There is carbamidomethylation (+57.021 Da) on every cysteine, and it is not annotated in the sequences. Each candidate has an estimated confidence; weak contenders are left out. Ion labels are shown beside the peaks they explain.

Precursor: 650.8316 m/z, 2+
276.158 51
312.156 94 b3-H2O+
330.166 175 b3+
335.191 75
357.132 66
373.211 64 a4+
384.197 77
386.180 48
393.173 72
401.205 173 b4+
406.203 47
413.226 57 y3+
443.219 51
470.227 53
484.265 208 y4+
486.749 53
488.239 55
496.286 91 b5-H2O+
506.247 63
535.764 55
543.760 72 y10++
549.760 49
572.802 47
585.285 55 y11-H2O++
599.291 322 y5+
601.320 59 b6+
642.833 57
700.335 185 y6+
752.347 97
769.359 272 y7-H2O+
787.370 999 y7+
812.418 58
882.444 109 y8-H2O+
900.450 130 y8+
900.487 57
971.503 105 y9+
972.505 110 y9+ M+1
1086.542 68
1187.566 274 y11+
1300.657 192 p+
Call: LTDALSTN[Deamidated]AHTR
Conf.: 0.99
Formula: C53H89N17O21; Theoretical neutral mass: 1299.6419 Da; Explained intensity: 76%; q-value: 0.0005; From protein: Processing protease (BruAb1_0505, Q57EN8); Order not shown by the fragments: H10-R12

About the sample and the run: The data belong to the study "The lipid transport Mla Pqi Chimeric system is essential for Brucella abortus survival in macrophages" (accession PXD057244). The material is from Brucella abortus. Conditions of this sample: material: cell lysate; extract: Strep-tag affinity pull-down of MpcA (MagStrep XT beads). Proteins were subjected to digestion with trypsin. The instrument used was timsTOF Pro.